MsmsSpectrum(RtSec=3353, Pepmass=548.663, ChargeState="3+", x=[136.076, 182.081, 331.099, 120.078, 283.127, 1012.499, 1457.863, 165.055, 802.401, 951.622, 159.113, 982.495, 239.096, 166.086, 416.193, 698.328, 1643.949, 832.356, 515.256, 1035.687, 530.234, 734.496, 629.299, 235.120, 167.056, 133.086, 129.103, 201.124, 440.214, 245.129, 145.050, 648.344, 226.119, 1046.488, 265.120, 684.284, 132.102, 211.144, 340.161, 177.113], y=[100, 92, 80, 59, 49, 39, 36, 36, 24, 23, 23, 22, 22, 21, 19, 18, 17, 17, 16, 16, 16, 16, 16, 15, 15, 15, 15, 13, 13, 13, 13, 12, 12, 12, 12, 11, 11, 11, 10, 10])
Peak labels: 1457.863 y12, 159.113 a2, 1643.949 precursor, 136.076 imm Y
Best match: SVQLRVLYGPKIDR
ID confidence: 45%
Runners-up: LSSLVTLNKVTADIGL (10%)
The fragments do not clearly separate these candidates.
Precursor neutral mass: 1642.967 Da

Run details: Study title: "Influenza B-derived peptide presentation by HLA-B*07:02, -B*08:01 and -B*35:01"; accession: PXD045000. The sample is from Homo sapiens. No protease was used to prepare these peptides. Acquisition instrument: Q Exactive.